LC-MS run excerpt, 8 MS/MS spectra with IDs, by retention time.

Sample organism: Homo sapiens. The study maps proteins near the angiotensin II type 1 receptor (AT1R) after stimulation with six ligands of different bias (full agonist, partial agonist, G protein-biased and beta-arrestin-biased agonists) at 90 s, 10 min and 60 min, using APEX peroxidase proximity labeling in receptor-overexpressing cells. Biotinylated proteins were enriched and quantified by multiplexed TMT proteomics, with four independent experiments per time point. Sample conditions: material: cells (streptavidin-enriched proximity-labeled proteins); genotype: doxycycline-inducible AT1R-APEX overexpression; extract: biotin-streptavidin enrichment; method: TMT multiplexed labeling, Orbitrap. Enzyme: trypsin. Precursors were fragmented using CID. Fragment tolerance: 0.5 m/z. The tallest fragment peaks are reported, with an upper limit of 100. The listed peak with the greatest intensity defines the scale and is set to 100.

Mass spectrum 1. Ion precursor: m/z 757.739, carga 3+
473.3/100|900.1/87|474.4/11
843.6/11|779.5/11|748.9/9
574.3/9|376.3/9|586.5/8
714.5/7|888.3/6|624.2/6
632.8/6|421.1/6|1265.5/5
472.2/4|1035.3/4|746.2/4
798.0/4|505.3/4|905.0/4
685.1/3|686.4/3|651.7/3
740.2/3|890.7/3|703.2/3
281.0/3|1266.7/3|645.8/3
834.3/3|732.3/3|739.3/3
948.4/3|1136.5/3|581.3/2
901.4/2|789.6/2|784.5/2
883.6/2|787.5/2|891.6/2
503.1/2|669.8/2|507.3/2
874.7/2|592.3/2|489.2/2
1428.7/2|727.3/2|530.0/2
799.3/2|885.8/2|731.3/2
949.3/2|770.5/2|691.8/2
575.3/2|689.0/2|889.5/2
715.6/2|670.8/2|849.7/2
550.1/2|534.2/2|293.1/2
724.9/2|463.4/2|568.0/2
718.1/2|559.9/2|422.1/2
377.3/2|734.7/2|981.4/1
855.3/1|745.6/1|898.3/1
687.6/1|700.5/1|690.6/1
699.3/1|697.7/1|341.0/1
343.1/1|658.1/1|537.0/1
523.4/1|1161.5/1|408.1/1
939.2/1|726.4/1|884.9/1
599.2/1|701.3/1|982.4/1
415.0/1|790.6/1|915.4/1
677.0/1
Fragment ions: {"y1 +K[TMT6plex]": 376.3, "y2 +P": 473.3, "y3 +I": 586.5, "y4 +Q": 714.5, "b2 +[TMT6plex]-LE": 472.2, "b5 +EGM": 789.6, "b6 +V": 888.3, "b8 +FT": 1136.5, "b9 +E": 1265.5, "b11^2+ +YE": 779.5, "b13^2+ +QI": 900.1, "b14^2+ +P": 948.4, "y5 or b12^2+": 843.6, "y1 isotope": 377.3, "y2 isotope": 474.4, "y4 isotope": 715.6, "b5 isotope": 790.6, "b6 isotope": 889.5}
Best match: [TMT6plex]-LEEGMVFTEYEQIPK[TMT6plex]
Match confidence: 0.99
Modifications: a TMT 6/10/11-plex tag on the N-terminus and a TMT 6/10/11-plex tag on K15 | Theoretical neutral mass: 2270.1910 Da | Bond coverage: 9 of 14 | Taxon: Homo sapiens | Stretches of unproven order: L1-E2, E3-M5, F7-T8, Y10-E11

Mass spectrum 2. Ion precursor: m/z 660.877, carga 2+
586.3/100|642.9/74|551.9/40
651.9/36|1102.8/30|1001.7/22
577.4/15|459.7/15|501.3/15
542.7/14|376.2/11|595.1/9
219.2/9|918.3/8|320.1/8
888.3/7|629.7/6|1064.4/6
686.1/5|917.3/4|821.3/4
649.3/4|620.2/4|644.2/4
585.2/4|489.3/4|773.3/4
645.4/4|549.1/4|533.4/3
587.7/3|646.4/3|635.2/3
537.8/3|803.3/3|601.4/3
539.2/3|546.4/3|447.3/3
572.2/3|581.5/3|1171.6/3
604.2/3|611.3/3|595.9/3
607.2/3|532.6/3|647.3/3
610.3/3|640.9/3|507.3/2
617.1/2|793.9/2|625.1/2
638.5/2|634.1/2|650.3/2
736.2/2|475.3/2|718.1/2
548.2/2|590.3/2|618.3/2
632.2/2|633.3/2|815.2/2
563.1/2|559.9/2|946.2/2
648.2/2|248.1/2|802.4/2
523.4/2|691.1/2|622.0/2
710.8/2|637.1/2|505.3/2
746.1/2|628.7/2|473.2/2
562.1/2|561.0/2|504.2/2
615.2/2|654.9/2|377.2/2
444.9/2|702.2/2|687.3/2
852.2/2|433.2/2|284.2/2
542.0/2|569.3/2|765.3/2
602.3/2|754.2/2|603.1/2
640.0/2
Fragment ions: {"y2 +SL": 219.2, "y3 +T": 320.1, "y6 +SDL": 635.2, "b3 +[TMT6plex]-IEL": 585.2, "b5 +TS": 773.3, "b6 +D": 888.3, "b7 +L": 1001.7, "b8 +T": 1102.8, "b9-H2O": 1171.6, "precursor-H2O^2+": 651.9}
Best match: [TMT6plex]-IELTSDLTSL
Match confidence: 0.99
Modifications: a TMT 6/10/11-plex tag on the N-terminus | Theoretical neutral mass: 1319.7387 Da | Bond coverage: 6 of 9 | Taxon: Homo sapiens | Stretches of unproven order: I1-L3, S9-L10

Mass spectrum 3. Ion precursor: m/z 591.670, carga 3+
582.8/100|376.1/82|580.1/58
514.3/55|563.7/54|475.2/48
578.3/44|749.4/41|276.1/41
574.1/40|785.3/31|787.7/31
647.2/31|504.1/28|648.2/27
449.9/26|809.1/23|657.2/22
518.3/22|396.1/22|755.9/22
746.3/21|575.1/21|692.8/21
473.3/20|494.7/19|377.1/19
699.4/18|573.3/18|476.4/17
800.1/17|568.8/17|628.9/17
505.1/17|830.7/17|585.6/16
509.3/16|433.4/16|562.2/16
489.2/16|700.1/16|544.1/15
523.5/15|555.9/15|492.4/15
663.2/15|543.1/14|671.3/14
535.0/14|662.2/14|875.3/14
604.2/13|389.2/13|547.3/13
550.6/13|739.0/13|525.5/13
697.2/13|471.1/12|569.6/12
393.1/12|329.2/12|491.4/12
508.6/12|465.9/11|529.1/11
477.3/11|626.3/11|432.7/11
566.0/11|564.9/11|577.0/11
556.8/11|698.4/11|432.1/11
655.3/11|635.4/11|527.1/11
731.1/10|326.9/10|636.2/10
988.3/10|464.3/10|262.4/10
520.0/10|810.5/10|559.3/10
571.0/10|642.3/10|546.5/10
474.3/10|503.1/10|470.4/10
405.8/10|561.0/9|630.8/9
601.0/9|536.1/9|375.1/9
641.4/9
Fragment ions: {"y2 +TR": 276.1, "y3 +L": 389.2, "y4 +E": 518.3, "y5 +E": 647.2, "y6 +V": 746.3, "y7 +E": 875.3, "y8 +L": 988.3, "y8^2+": 494.7, "b4": 657.2, "b5 +Q": 785.3, "b6^2+ +L": 449.9, "b7^2+ +E": 514.3, "b8^2+ +V": 563.7, "b10^2+ +EE": 692.8, "b11^2+ +L": 749.4, "b12^2+ +T": 800.1}
Best match: [TMT6plex]-INSLQLEVEELTR
Match confidence: 0.90
Modifications: a TMT 6/10/11-plex tag on the N-terminus | Theoretical neutral mass: 1771.9883 Da | Bond coverage: 9 of 12 | Stretches of unproven order: I1-L4

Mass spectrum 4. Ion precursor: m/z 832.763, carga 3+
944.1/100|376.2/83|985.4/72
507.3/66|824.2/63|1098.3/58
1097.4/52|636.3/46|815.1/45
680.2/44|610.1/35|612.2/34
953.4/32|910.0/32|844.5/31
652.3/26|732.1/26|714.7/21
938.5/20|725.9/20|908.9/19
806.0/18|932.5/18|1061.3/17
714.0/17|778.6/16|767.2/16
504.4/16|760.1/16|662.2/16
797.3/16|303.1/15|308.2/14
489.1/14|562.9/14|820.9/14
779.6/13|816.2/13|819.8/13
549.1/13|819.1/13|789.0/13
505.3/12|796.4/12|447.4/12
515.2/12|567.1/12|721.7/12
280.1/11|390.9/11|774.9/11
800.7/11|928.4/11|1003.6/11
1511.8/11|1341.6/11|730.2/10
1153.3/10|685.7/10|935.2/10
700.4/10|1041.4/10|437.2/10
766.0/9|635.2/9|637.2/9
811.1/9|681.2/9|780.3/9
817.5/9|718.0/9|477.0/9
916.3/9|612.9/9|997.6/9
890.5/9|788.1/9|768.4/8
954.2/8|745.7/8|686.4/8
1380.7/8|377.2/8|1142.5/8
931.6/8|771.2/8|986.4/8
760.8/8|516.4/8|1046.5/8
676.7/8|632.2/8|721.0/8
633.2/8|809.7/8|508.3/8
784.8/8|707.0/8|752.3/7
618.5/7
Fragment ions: {"y1 +K[TMT6plex]": 376.2, "y2 +M": 507.3, "y3 +E": 636.3, "y4 +M": 767.2, "y5 +G": 824.2, "y6 +E": 953.4, "y11^2+": 718.0, "y16^2+": 944.1, "y19^2+ +PPL": 1097.4, "b2 +[Acetyl]-ME": 303.1, "b5 +PPL": 610.1, "b6 +P": 707.0, "b20^2+": 1061.3, "y2-H2O": 489.1, "b9-H2O": 916.3, "b14-H2O^2+": 714.0, "y20-H2O^2+ or y8": 1153.3, "y1 isotope": 377.2, "y2 isotope": 508.3, "y3 isotope": 637.2, "y4 isotope": 768.4, "y6 isotope": 954.2}
Best match: [Acetyl]-MEPPLPVGAQPLATVEGMEMK[TMT6plex]
Match confidence: 0.99
Modifications: acetylation on the N-terminus and a TMT 6/10/11-plex tag on K21 | Theoretical neutral mass: 2495.2677 Da | Bond coverage: 10 of 20 | Taxon: Homo sapiens | Stretches of unproven order: M1-E2, P3-L5, V7-Q10, P11-V15

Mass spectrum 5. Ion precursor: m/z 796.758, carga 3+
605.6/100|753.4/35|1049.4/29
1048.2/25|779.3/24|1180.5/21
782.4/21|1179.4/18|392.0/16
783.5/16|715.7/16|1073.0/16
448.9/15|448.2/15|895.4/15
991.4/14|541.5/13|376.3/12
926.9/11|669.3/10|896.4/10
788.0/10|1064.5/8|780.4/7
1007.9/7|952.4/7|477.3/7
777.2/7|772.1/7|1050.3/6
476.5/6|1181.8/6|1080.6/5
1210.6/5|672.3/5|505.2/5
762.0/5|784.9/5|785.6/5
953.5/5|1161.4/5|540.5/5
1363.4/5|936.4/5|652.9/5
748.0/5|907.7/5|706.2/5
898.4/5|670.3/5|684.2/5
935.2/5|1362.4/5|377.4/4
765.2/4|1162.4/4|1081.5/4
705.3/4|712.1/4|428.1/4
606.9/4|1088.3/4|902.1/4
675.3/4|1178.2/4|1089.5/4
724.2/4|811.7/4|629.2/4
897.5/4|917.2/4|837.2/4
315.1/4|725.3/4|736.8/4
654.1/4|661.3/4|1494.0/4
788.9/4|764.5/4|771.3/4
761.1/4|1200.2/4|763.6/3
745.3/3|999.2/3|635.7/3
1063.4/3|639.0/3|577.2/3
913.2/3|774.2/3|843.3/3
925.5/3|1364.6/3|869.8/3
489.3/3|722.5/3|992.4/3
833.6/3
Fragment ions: {"y10": 1179.4, "b2 +[TMT6plex]-TP": 428.1, "b4 +IQ": 669.3, "b5 +I": 782.4, "b5^2+": 392.0, "b6 +L": 895.4, "b6^2+": 448.2, "b7 +G": 952.4, "b8 +Q": 1080.6, "b9^2+ +E": 605.6, "b15^2+": 926.9, "b16^2+ +E": 991.4, "b17^2+ +Y": 1073.0, "b4 isotope": 670.3, "b7 isotope": 953.5, "b8 isotope": 1081.5}
Best match: [TMT6plex]-TPIQILGQEPDAEMVEYLI
Match confidence: 0.90
Modifications: a TMT 6/10/11-plex tag on the N-terminus | Theoretical neutral mass: 2387.2497 Da | Bond coverage: 10 of 18 | Taxon: Homo sapiens | Stretches of unproven order: T1-P2, I3-Q4, P10-V15

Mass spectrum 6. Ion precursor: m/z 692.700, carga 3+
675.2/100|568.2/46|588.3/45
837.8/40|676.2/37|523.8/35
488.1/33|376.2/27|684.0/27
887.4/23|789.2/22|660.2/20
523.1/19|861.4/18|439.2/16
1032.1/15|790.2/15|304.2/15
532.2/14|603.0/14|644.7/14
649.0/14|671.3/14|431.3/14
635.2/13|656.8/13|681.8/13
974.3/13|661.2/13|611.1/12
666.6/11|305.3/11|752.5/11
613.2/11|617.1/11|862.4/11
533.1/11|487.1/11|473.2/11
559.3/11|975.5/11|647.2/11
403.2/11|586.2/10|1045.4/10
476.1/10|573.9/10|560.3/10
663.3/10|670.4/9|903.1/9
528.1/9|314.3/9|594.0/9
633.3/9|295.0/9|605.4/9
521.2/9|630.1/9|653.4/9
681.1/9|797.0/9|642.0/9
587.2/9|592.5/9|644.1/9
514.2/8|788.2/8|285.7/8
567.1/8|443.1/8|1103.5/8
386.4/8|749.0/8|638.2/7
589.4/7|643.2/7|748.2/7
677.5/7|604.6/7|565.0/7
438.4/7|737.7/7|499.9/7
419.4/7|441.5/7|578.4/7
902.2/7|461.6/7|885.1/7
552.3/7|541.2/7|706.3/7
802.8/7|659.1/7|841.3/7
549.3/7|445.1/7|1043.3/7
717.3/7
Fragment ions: {"y2 +ER": 304.2, "y3 +V": 403.2, "y4 +E": 532.2, "y5 +Q": 660.2, "y6 +E": 789.2, "y7 +L": 902.2, "b4": 748.2, "b5 +L": 861.4, "b7 +LA": 1045.4, "b7^2+": 523.1, "b12^2+": 837.8, "b7-H2O^2+ or y4-H2O": 514.2, "b5 isotope": 862.4}
Best match: [TMT6plex]-DFQQLLAELEQEVER
Match confidence: 0.90
Modifications: a TMT 6/10/11-plex tag on the N-terminus | Theoretical neutral mass: 2075.0738 Da | Bond coverage: 9 of 14 | Taxon: Homo sapiens | Stretches of unproven order: D1-Q4, L6-A7, E14-R15

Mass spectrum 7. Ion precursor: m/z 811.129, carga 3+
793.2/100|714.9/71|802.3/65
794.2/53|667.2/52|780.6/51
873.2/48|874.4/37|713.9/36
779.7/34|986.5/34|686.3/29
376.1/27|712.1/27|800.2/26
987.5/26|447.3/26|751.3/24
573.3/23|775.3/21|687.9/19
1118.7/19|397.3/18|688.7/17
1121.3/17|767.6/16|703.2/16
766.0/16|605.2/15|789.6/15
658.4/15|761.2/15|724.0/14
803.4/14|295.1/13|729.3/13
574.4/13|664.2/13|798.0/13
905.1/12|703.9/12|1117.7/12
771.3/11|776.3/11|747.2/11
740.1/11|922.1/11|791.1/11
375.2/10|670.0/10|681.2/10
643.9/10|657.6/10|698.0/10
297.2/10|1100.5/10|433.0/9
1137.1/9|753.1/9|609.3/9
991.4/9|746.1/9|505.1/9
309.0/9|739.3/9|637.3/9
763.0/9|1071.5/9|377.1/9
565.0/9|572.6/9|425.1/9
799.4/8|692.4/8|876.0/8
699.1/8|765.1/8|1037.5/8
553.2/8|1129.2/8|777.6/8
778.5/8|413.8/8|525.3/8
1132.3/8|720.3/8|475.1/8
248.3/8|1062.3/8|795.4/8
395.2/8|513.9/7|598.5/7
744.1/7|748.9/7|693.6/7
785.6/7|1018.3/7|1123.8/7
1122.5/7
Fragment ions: {"y3 +SLR": 375.2, "y5 +PT": 573.3, "y7 +ND": 802.3, "y9 +LA": 986.5, "b8": 1117.7, "b10^2+ +NT": 667.2, "b12^2+ +LL": 779.7, "b19^2+": 1129.2, "y7 isotope": 803.4, "y9 isotope": 987.5}
Best match: [TMT6plex]-VMQLFGLVNTLLANDPTSLR
Match confidence: 0.90
Modifications: a TMT 6/10/11-plex tag on the N-terminus | Theoretical neutral mass: 2430.3508 Da | Bond coverage: 8 of 19 | Taxon: Homo sapiens | Stretches of unproven order: V1-V8, N9-T10, N14-D15, P16-T17, S18-L19

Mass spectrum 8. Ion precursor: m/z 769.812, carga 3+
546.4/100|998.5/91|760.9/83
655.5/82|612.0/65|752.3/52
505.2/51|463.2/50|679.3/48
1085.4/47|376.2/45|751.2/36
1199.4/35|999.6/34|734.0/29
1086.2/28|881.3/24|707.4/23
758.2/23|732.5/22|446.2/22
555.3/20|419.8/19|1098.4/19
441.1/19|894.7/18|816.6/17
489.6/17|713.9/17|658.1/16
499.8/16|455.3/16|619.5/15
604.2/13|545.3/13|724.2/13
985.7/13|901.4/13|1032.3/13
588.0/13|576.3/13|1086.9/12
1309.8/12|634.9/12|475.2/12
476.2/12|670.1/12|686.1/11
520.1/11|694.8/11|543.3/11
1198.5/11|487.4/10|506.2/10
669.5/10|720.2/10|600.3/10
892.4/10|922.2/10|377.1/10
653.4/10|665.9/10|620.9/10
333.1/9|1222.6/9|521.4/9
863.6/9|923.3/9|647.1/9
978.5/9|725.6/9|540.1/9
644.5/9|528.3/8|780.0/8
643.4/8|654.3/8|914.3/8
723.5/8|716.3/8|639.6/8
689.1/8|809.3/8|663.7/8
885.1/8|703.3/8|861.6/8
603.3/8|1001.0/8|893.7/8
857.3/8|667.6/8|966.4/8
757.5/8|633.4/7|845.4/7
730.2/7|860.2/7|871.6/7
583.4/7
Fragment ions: {"y3 +SAR": 333.1, "y4 +L": 446.2, "y5 +V": 545.3, "y6 +L": 658.1, "y7 +V": 757.5, "y9 +GS": 901.4, "y10 +P": 998.5, "y10^2+": 499.8, "y11 +S": 1085.4, "y11^2+": 543.3, "y12 +L": 1198.5, "b10": 1222.6, "b10^2+": 612.0, "b11 +S": 1309.8, "b11^2+": 655.5, "b13^2+ +PG": 732.5, "b5-H2O": 707.4, "b8-H2O": 978.5, "y10 isotope": 999.6, "y11 isotope": 1086.2}
Best match: [TMT6plex]-TLAPLLASLLSPGSVLVLSAR
Match confidence: 0.99
Modifications: a TMT 6/10/11-plex tag on the N-terminus | Theoretical neutral mass: 2306.4140 Da | Bond coverage: 10 of 20 | Taxon: Homo sapiens | Stretches of unproven order: T1-L9, S19-R21